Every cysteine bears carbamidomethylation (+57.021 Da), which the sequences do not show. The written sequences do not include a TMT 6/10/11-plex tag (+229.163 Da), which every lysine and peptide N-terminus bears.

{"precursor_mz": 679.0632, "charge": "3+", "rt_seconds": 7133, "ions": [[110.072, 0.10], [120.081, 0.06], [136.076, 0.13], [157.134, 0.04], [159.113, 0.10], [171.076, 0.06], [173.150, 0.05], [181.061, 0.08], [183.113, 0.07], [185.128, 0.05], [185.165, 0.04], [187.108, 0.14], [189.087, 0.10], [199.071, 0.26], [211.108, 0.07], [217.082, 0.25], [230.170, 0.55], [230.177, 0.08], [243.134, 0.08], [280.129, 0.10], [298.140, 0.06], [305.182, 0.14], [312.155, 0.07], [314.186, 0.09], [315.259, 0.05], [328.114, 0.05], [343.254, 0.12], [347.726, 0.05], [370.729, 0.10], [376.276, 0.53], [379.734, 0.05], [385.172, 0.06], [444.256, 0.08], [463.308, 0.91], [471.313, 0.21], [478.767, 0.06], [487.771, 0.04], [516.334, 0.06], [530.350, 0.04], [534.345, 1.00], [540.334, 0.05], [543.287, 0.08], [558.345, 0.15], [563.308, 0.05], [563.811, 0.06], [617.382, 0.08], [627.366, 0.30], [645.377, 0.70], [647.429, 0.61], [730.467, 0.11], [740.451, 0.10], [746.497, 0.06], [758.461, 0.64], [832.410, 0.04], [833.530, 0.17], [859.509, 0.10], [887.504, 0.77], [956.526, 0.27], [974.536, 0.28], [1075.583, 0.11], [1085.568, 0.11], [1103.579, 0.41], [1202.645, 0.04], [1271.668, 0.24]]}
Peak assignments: 376.276 -> y1 +K, 463.308 -> y2 +S, 534.345 -> y3 +A, 647.429 -> y4 +L, 746.497 -> y5 +V, 833.530 -> y6 +S, 343.254 -> b1 +L, 471.313 -> b2 +Q, 558.345 -> b3 +S, 645.377 -> b4 +S, 758.461 -> b5 +L, 887.504 -> b6 +E, 974.536 -> b7 +S, 1103.579 -> b8 +E, 1202.645 -> b9 +V, 516.334 -> y3-18, 540.334 -> b3-18, 627.366 -> b4-18, 740.451 -> b5-18, 956.526 -> b7-18, 1085.568 -> b8-18, 1271.668 -> b10-18, 315.259 -> a1, 530.350 -> a3, 617.382 -> a4, 730.467 -> a5, 859.509 -> a6, 1075.583 -> a8, 157.134 -> LA-28 internal, 159.113 -> VS-28 internal, 185.128 -> LA internal, 187.108 -> VS internal, 189.087 -> ES-28 internal, 199.071 -> ES-18 internal, 217.082 -> ES internal, 243.134 -> LE internal, 230.170 -> whole tag
Call: LQSSLESEVSVLASK
Estimated probability: 99%
Mods: only the fixed ones | Chemical formula: C83[13C]8H157N19[15N]2O30 | Monoisotopic mass: 2034.1614 Da | Mass error: +3.1 ppm | Cleavages seen: 14 of 14 | Protein's organism: Homo sapiens | Precursor neutral mass: 2034.168 Da

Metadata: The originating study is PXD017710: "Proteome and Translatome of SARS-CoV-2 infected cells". The biological material was derived from Homo sapiens. Sample conditions: run type: fraction series; material: cells; fraction: 5. Digested with trypsin. MS2 spectra: HCD, acquired on Q Exactive HF.